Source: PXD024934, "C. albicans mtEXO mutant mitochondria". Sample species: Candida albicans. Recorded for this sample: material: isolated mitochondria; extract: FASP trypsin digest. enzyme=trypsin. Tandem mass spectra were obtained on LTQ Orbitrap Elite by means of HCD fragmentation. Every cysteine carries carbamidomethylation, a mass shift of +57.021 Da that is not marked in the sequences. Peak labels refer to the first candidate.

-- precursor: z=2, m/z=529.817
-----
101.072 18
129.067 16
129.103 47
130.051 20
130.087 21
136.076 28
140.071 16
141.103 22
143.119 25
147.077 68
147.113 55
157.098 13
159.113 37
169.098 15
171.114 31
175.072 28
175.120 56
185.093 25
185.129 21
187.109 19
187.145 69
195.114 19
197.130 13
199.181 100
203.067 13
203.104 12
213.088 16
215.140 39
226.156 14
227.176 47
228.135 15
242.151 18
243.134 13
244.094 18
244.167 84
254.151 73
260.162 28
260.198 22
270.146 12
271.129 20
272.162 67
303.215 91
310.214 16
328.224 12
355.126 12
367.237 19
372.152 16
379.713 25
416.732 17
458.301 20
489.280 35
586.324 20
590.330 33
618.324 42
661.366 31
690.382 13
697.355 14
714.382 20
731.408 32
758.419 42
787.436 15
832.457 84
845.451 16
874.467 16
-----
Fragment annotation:
m/z 175.120: y1
m/z 303.215: y2
m/z 489.280: y4
m/z 618.324: y5
m/z 731.408: y6
m/z 832.457: y7
m/z 416.732: y7 2+
m/z 227.176: b2
m/z 328.224: b3
m/z 714.382: y6-NH3
m/z 310.214: b3-H2O
m/z 199.181: a2
Potential peptides:
1. LLTLEADKR, 0.99
Bonds covered: 6 of 8
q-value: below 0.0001
From protein: V-type proton ATPase subunit (VMA6, A0A1D8PKX3)